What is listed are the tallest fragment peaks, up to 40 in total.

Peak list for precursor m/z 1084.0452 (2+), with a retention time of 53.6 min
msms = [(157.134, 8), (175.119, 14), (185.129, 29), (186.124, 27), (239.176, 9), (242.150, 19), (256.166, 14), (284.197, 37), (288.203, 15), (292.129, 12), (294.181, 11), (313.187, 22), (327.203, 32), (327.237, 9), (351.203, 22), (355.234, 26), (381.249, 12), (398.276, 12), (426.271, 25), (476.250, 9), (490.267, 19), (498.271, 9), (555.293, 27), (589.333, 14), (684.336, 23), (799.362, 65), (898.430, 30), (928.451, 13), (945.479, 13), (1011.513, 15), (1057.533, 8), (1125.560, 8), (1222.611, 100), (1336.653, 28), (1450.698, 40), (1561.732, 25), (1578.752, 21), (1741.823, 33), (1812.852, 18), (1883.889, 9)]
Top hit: LAVAAYQNNPNLVDEGFGKF (high)
Modified residues: none | Formula: C99H147N25O30 | Precursor mass error: +0.6 ppm | Explained intensity: 89% | Cleavages seen: 17 of 19 | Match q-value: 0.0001 | Protein: Ribonuclease HI (rnhA, Q55801) | Residues: 141-160 | Organism: Synechocystis sp. | Neutral mass: 2166.076 Da | Order not shown by the fragments: L1-A2, K19-F20
Fragment matches: 157.134 = a_2 | 185.129 = b_2 | 186.124 = internal GK | 242.150 = internal AVA | 284.197 = b_3 | 292.129 = internal YQ | 294.181 = y_2 | 313.187 = internal AVAA | 327.203 = internal NLV | 327.237 = a_4 | 351.203 = y_3 | 355.234 = b_4 | 398.276 = a_5 | 426.271 = b_5 | 498.271 = y_4 | 555.293 = y_5 | 589.333 = b_6 | 684.336 = y_6 | 799.362 = y_7 | 898.430 = y_8 | 928.451 = b_9-NH3 | 945.479 = b_9 | 1011.513 = y_9 | 1125.560 = y_10 | 1222.611 = y_11 | 1336.653 = y_12 | 1450.698 = y_13 | 1561.732 = y_14-NH3 | 1578.752 = y_14 | 1741.823 = y_15 | 1812.852 = y_16 | 1883.889 = y_17

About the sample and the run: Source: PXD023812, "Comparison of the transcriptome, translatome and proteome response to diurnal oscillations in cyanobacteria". The sample was taken from Synechocystis sp. PCC 6803 substr. GT-I. The protease used was trypsin. Instrument: Q Exactive HF (fragmentation by HCD).